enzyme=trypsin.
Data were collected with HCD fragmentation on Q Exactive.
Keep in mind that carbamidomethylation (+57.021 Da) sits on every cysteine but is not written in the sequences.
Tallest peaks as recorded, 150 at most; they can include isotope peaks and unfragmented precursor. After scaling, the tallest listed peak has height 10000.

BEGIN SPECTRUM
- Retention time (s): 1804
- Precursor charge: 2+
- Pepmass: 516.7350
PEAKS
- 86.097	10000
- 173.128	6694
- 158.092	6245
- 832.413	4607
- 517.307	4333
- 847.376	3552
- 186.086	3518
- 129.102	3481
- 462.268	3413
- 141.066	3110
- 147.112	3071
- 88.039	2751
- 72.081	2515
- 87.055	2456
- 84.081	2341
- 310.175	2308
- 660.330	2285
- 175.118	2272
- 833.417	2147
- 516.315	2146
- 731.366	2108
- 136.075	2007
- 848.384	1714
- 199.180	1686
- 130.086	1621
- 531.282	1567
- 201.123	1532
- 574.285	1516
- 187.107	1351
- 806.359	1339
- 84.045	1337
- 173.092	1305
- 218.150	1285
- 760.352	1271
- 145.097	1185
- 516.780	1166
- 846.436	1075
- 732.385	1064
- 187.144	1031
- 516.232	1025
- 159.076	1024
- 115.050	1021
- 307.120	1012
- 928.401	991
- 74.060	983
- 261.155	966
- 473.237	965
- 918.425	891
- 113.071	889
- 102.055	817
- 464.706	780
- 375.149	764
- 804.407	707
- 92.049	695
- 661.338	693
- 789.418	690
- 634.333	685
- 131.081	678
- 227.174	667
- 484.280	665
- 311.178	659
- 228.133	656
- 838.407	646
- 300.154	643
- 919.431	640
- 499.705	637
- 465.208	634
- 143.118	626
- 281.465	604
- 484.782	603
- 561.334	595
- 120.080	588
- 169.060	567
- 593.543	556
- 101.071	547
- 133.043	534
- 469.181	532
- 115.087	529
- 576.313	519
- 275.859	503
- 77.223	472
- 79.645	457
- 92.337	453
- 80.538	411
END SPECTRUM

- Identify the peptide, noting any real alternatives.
  NASADTYYK (confidence 99%)

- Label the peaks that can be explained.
  a_2 158.092 | y_7 847.376 | b_2 186.086 | y_1-H2O 129.102 | y_1 147.112 | imm D 88.039 | a_1 87.055 | imm K-NH3 84.081 | y_2 310.175 | imm Y 136.075 | y_7 iso1 848.384 | y_1-NH3 130.086 | y_4 574.285 | y_6 760.352 | imm T 74.060 | y_3 473.237 | internal SADT 375.149 | y_2 iso1 311.178 | b_2-NH3 169.060

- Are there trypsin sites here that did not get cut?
  Missed sites: 0.

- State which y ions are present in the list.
  y1, y2, y3, y4, y6 and y7.

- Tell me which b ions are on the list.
  b2.

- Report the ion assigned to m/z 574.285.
  The m/z 574.285 peak is y_4, meaning the last 4 residues (TYYK), charge 1+.